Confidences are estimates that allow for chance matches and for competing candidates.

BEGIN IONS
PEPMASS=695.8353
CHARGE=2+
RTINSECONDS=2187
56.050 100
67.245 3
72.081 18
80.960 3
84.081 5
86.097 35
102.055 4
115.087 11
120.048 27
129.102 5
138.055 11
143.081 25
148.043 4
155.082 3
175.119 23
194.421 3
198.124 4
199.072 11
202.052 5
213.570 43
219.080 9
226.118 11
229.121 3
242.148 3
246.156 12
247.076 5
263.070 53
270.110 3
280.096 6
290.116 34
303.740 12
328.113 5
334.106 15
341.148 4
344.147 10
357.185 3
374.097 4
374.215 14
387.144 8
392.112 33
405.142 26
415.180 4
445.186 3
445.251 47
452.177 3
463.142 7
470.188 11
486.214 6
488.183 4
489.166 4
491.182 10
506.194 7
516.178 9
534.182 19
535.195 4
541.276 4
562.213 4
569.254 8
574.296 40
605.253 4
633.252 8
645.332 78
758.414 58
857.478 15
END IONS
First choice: AAM[+15.9949]DEVLAEAQAR
P(correct): 99%
Modifications: oxidation on M3; Theoretical neutral mass: 1389.6558 Da; Precursor mass error: +0.2 ppm; Backbone bonds with an ion: 11 of 12; Source protein: Aspartate-semialdehyde dehydrogenase (asd, A0A3F3GXW5); Protein positions: 167-179; Species: Fructobacillus tropaeoli; Observed mass: 1389.656 Da; Order not shown by the fragments: none
Peak identities:
* 72.08 = Imm-V
* 86.10 = Imm-L/I
* 102.06 = Imm-E
* 115.09 = a2
* 143.08 = b2
* 175.12 = y1
* 219.08 = AM[+15.9949] internal
* 226.12 = b3-CH4SO
* 246.16 = y2
* 263.07 = M[+15.9949]D internal
* 290.12 = b3
* 334.11 = AM[+15.9949]D internal
* 341.15 = b4-CH4SO
* 344.15 = DEV internal
* 357.19 = y3-NH3
* 374.22 = y3
* 392.11 = M[+15.9949]DE internal
* 405.14 = b4
* 445.25 = y4
* 470.19 = b5-CH4SO
* 491.18 = M[+15.9949]DEV internal
* 506.19 = a5
* 516.18 = b5-H2O
* 534.18 = b5
* 569.25 = b6-CH4SO
* 574.30 = y5
* 633.25 = b6
* 645.33 = y6
* 758.41 = y7
* 857.48 = y8

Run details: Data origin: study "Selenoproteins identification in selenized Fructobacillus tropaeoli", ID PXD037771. The origin of the sample is Fructobacillus tropaeoli. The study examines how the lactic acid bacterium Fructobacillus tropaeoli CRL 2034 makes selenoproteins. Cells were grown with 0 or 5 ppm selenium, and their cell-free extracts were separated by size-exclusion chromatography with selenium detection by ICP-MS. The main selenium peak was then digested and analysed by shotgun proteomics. Recorded for this sample: strain: CRL 2034; material: cell-free extract; medium: MRSf; time: 24 h growth; extract: size-exclusion chromatography selenium peak fraction, trypsin digest. Digestion enzyme: trypsin. Instrument and fragmentation method: Q Exactive HF, HCD.